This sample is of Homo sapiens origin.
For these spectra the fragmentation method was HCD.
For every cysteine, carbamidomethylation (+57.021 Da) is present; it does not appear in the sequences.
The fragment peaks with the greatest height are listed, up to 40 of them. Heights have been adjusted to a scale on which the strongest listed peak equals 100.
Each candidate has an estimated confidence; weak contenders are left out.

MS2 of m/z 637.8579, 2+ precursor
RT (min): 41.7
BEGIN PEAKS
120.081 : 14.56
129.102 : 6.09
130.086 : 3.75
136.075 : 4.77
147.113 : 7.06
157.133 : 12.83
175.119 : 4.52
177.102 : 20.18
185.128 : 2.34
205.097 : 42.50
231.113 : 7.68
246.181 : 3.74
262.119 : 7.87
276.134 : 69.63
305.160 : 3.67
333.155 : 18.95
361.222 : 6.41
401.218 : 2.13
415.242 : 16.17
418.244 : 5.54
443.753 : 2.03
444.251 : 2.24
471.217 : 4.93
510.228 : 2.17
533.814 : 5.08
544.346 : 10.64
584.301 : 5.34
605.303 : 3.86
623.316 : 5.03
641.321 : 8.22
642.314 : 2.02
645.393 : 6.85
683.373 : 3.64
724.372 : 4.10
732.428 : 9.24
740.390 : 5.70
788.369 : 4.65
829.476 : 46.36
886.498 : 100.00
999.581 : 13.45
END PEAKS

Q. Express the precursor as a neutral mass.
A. 1273.701 Da, which is the difference m/z − 1.00728 multiplied by 2.

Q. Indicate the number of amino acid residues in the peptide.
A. The peptide has 14 residues.

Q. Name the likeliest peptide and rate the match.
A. GFAIGPSTGGAIVK (very high, 99%)

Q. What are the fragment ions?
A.
- 120.081: immonium F
- 129.102: y1-H2O
- 130.086: y1-NH3
- 147.113: y1
- 157.133: internal AI-CO
- 177.102: a2
- 185.128: internal AI
- 205.097: b2
- 246.181: y2
- 276.134: b3
- 415.242: y9 2+
- 443.753: y10 2+
- 444.251: y10 2+ M+1
- 471.217: internal PSTGGA
- 544.346: y6
- 645.393: y7
- 732.428: y8
- 829.476: y9
- 886.498: y10
- 999.581: y11

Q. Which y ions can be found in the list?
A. y1, y2, y6, y7, y8, y9, y10 and y11.

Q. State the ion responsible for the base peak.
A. Identity of m/z 886.498: y10 - the last 10 residues (GPSTGGAIVK), charge 1+.

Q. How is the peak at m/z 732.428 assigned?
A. m/z 732.428 = y8; the last 8 residues (STGGAIVK), charge 1+.

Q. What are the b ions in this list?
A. b2 and b3.